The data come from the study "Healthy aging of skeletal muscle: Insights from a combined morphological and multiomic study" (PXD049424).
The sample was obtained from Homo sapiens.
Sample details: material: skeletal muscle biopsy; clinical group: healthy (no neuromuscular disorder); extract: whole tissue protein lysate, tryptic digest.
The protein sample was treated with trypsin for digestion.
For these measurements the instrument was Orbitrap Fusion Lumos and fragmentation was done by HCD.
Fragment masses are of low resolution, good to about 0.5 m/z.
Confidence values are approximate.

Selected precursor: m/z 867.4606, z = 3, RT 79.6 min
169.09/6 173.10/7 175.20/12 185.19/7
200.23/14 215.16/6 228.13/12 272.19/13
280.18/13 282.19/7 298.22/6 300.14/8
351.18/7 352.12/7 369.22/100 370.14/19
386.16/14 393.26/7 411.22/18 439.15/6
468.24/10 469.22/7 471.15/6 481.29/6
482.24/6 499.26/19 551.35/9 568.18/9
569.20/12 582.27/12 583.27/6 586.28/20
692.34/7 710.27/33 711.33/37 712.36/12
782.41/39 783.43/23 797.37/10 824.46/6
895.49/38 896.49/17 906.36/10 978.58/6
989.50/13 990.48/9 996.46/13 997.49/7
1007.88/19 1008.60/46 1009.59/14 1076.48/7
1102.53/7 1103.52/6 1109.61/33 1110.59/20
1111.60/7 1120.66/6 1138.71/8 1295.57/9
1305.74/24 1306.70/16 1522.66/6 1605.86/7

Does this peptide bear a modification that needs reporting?
No reportable modification.

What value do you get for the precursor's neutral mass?
2599.360 Da, from (m/z − 1.00728) × 3.

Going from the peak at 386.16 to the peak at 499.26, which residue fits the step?
The gap is 113.10, which matches leucine or isoleucine (L/I), residue mass 113.08.

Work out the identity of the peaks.
  369.22 y3+
  1008.60 y9+
  782.41 y7+
  895.49 y8+
  711.33 y6+
  1109.61 y10+
  1305.74 y12+
  783.43 y7+ isotope
  1110.59 y10+ isotope
  586.28 b6+
  499.26 b5+
  370.14 y3+ isotope
  1007.88 y19++
  896.49 y8+ isotope
  1306.70 y12+ isotope
  386.16 b4+
  1009.59 y9+ isotope
  996.46 b10+
  272.19 y2+ or b3+
  712.36 y6+ isotope
  175.20 y1+
  582.27 y5+
  569.20 b6-NH3+
  468.24 y4+
  797.37 b16++
  1295.57 b13+
  351.18 y3-H2O+
  173.10 b2+
  997.49 b10+ isotope
  1076.48 b11-NH3+
  185.19 y3++
  978.58 b10-H2O+
  481.29 b5-H2O+

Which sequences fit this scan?
TAVNISPPSEPSDPVTILAENVPPR - 99%

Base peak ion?
The signal at m/z 369.22 corresponds to y3+, namely the last 3 residues (PPR), charge 1+.

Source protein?
Titin (TTN, Q8WZ42), residues 20197 to 20221.

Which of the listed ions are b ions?
b2, b4, b5, b6, b10, b13 and b16.

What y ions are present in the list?
y1, y3, y4, y5, y6, y7, y8, y9, y10, y12 and y19.